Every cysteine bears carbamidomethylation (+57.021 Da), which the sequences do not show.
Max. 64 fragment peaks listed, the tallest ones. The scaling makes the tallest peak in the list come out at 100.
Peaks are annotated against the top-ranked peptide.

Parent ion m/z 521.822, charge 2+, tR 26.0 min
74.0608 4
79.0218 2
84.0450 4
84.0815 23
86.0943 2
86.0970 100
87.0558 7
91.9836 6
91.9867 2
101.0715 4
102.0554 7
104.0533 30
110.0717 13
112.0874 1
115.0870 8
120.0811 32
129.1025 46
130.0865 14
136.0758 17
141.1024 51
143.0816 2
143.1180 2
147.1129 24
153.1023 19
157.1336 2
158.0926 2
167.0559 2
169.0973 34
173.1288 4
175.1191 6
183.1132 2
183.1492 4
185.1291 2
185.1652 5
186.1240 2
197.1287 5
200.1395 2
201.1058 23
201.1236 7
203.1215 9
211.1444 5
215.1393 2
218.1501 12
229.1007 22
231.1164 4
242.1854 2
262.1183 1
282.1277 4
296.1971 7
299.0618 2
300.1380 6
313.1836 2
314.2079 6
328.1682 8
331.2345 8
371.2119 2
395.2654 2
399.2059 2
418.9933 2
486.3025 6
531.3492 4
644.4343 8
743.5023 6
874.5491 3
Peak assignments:
  147.11 y1
  218.15 y2
  331.23 y3
  531.35 y5
  644.43 y6
  743.50 y7
  874.55 y8
  486.30 y9(2+)
  169.10 b2
  300.14 b3
  399.21 b4
  129.10 y1-H2O
  130.09 y1-NH3
  200.14 y2-H2O
  201.12 y2-NH3
  314.21 y3-NH3
  282.13 b3-H2O
  141.10 a2
  371.21 a4
  157.13 int(IA-CO)
  185.13 int(IA)
  197.13 int(IT-H2O)
  201.11 int(PM-CO)
  203.12 int(MV-CO)
  215.14 int(IT)
  229.10 int(PM)
  231.12 int(MV)
  328.17 int(PMV)
  74.06 immonium T
  84.08 immonium K-NH3
  86.10 immonium L/I
  104.05 immonium M
Top candidate: APMVITVIAK (firm, 99%)
Modifications: none
Calculated mass: 1041.6256 Da
Share of listed intensity explained: 73%
Cleavages seen: 8 of 9

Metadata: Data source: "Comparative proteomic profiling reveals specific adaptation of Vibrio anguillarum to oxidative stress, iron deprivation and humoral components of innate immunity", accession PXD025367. Sample source (organism): Vibrio anguillarum. Cultures in LB with 2% salt (LBs20) at 25°C harvested at several OD600 values or grown in M9va with salmon serum; pellet and secretome separated, bead homogenization, TCA precipitation, trypsin digestion, nanoLC-MS/MS on Ultimate 3000 with Q Exactive. Proteolysis: trypsin. MS/MS on Q Exactive, fragmentation by HCD.